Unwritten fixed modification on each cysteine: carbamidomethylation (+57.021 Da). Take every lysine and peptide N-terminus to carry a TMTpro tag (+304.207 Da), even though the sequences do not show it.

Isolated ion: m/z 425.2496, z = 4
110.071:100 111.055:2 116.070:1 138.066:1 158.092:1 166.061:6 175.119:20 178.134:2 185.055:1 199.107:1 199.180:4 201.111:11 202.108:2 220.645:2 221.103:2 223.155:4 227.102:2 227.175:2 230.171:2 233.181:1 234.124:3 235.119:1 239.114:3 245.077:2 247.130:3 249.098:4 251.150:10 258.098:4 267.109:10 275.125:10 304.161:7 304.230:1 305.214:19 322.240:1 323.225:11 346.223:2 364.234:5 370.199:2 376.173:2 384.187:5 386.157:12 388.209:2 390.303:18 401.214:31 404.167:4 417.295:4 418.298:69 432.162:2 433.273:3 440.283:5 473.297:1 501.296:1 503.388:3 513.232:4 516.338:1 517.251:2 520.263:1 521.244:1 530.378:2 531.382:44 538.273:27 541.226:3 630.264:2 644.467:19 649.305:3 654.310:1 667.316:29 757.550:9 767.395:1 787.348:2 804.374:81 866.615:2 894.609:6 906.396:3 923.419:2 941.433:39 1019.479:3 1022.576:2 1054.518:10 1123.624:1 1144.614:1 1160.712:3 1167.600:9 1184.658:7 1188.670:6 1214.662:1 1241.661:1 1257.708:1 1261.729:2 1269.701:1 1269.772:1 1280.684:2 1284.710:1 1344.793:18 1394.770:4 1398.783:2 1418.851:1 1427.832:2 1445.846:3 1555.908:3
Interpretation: LILLHHEHPER
How sure: high
Molecular formula: C71[13C]7H125N21[15N]2O19 | Theoretical neutral mass: 1696.9698 Da | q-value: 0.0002 | Precursor neutral mass: 1696.969 Da | Order not shown by the fragments: none
Marked peaks: {"immonium H": 110.071, "y6": 804.374, "b1": 418.298, "b2": 531.382, "y7": 941.433, "y3": 401.214, "y5": 667.316, "y4": 538.273, "y1": 175.119, "b3": 644.467, "whole tag": 305.214, "a1": 390.303, "int. HHE-H2O": 386.157, "y3++": 201.111, "int. LH": 251.150, "int. HE": 267.109, "int. HH": 275.125, "y8": 1054.518, "b4": 757.550, "y9": 1167.600, "y2": 304.161, "b5": 894.609, "y3-NH3": 384.187, "int. LLH": 364.234, "int. IL-CO": 199.180, "int. HE-H2O": 249.098, "int. HHE": 404.167, "int. LH-CO": 223.155, "int. HE-CO": 239.114, "a2": 503.388, "int. HH-CO": 247.130, "int. HHEH": 541.226, "b7": 1160.712, "y5-H2O": 649.305, "y10": 1280.684, "int. LHH": 388.209, "int. PE": 227.102, "y6-NH3": 787.348, "int. IL": 227.175, "y7-H2O": 923.419, "int. LHHE": 517.251, "a5": 866.615, "int. LLHH": 501.296, "y1-NH3": 158.092, "int. HP": 235.119, "y4-NH3": 521.244, "b6++": 516.338, "int. PE-CO": 199.107, "y4-H2O": 520.263}

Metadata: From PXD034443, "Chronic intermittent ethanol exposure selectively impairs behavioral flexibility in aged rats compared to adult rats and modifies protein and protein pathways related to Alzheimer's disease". Sampled organism(s): Rattus norvegicus. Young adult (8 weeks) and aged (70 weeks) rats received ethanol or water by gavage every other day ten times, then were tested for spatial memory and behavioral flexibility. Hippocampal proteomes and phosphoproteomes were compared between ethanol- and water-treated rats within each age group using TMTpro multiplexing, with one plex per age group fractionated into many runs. Experimental condition: material: hippocampus; time: aged (70 weeks old at start); tmt mix: ethanol gavage and water gavage rats; fraction: 10. The digesting enzyme was trypsin. The instrument was Q Exactive HF.